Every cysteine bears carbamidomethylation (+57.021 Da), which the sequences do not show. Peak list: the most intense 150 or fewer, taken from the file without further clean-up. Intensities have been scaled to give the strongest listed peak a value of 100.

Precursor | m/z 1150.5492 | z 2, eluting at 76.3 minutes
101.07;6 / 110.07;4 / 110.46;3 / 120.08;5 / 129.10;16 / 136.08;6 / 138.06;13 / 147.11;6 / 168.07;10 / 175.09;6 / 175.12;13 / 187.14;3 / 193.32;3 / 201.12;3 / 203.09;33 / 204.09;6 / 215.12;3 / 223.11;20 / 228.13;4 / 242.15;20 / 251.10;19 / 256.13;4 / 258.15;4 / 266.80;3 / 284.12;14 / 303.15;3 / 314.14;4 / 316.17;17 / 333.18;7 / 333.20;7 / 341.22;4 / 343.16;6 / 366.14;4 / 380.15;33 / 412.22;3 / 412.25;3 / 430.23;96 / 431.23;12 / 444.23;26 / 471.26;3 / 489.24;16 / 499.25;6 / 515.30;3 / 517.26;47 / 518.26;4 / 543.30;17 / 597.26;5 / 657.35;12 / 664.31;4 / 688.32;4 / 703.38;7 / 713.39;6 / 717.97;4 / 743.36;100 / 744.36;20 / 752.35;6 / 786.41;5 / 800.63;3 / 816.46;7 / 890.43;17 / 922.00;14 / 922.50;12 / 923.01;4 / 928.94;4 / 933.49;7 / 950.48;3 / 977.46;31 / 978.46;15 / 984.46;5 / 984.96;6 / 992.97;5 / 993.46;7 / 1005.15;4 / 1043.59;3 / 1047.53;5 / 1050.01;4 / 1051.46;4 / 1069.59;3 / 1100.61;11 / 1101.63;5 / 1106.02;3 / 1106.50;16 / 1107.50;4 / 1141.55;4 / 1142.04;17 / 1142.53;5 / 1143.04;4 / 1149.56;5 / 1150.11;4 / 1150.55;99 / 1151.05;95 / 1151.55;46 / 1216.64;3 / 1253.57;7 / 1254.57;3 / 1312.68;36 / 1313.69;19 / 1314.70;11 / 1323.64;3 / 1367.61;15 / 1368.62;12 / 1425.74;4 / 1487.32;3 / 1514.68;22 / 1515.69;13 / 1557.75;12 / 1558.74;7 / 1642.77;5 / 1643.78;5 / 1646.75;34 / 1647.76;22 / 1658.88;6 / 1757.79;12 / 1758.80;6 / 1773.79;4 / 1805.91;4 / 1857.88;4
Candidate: MAIQVDKFNFESFPESPGEK, 0.99
Elemental formula: C104H154N24O33S
Precursor mass error: +0.3 ppm
Backbone bonds with an ion: 16 of 19
Source protein: Trafficking protein particle complex subunit 9 (TRAPPC9, Q96Q05)
Species: Homo sapiens
Neutral mass: 2299.084 Da
Stretches of unproven order: M1-A2, P14-E15, G18-E19
Fragment assignments:
- y7, 743.36
- prec²⁺, 1150.55
- y4, 430.23
- prec²⁺ isotope, 1151.05
- y5, 517.26
- prec²⁺ 2nd isotope, 1151.55
- b2, 203.09
- y9, 977.46
- b4, 444.23
- y13, 1514.68
- y7 isotope, 744.36
- IQ internal, 242.15
- y8, 890.43
- b3, 316.17
- b5, 543.30
- prec-NH3²⁺, 1142.04
- y1-H2O, 129.10
- y10, 1106.50
- y12, 1367.61
- y9 isotope, 978.46
- PGE internal, 284.12
- y13 isotope, 1515.69
- y4 isotope, 431.23
- b13, 1557.75
- y15, 1757.79
- y12 isotope, 1368.62
- b13 isotope, 1558.74
- b8, 933.49
- y11, 1253.57
- y3, 333.18
- y1, 147.11
- QVD internal, 343.16
- b2 isotope, 204.09
- imm. Q, 101.07
- a2, 175.09
- b17²⁺ isotope, 984.96
- y15 isotope, 1758.80
- y5-H2O, 499.25
- y14 isotope, 1643.78
- b7, 786.41
- b17²⁺, 984.46
- b9, 1047.53
- y14, 1642.77
- PESPGE internal, 597.26
- y17²⁺, 992.97
- imm. F, 120.08
- y2-H2O, 258.15
- y16²⁺, 928.94
- PES internal, 314.14
- QV internal, 228.13
- y5 isotope, 518.26
- y10 isotope, 1107.50
- prec-H2O²⁺, 1141.55
- IQV internal, 341.22
- y11 isotope, 1254.57
- b11, 1323.64
- AIQV internal, 412.25
- y4-H2O, 412.22
- a5, 515.30
- QVDK internal, 471.26

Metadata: organism=Homo sapiens. Sample conditions: material: kidney tissue; method: LC-MS/MS, Q Exactive HF. Digestion enzyme: trypsin. The data were collected using HCD fragmentation.